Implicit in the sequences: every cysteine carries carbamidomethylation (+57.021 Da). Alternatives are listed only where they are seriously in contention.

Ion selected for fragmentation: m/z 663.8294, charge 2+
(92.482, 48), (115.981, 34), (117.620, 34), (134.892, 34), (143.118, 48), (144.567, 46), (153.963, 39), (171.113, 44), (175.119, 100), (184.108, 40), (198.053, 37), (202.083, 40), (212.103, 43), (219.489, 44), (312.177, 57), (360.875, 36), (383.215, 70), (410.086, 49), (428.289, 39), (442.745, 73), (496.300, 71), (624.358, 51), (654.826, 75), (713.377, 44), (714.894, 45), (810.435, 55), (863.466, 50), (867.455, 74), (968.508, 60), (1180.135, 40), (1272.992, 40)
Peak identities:
mz,ion
175.119,y1 +R
312.177,y2 +H
383.215,y3 +A
496.300,y4 +L
624.358,y5 +Q
810.435,y6 +W
867.455,y7 +G
968.508,y8 +T
212.103,b2-H2O
654.826,p-H2O++
Call: QTETGWQLAHR - 0.99
Modifications: none; Share of listed intensity explained: 42%; Cleavages seen: 8 of 10; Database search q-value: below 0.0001; Residues the ladder does not order: Q1-E3

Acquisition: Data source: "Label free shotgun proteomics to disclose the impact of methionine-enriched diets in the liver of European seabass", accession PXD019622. Biological source: Dicentrarchus labrax. The proteins underwent trypsin digestion. Measurements were performed with Q Exactive as the instrument.